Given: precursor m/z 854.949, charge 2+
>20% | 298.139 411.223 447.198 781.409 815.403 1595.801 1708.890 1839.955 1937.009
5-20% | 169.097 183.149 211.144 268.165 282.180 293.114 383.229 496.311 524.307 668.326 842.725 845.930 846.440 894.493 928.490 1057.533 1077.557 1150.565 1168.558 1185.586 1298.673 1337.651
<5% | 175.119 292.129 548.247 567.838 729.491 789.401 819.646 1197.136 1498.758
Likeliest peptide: LPAELQELPGLTHQY
Confidence: 0.99
Not ruled out: -
Modified residues: none; Monoisotopic mass: 1707.8832 Da; Bond coverage: 10 of 14; Protein's organism: Mus musculus; Measured neutral mass: 1707.883 Da; Cleavage: one end was not made by the enzyme
Marked peaks: {"int(PA)": 169.097, "a2": 183.149, "b2": 211.144, "int(LPG)": 268.165, "b3": 282.180, "y2-18": 292.129, "y2-17": 293.114, "int(PAE)": 298.139, "a4": 383.229, "b4": 411.223, "y3": 447.198, "a5": 496.311, "b5": 524.307, "y4": 548.247, "int(PAELQE)": 668.326, "b7": 781.409, "y14-18^2": 789.401, "y7": 815.403, "precursor-17^2": 846.440, "b8": 894.493, "y8": 928.490, "y9": 1057.533, "y10-17": 1168.558, "y10": 1185.586, "y11": 1298.673, "y13": 1498.758, "y14": 1595.801, "precursor": 1708.890}

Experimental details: Sampled organism(s): Mus musculus. The sample: material: RNA pull-down eluate from differentiated neuronal cell lysate; extract: desthiobiotinylated RNA affinity purification. Protein cleavage by trypsin. Which instrument? Q Exactive HF. Fragment m/z values are singly charged equivalents where a charge could be assigned, and as recorded otherwise.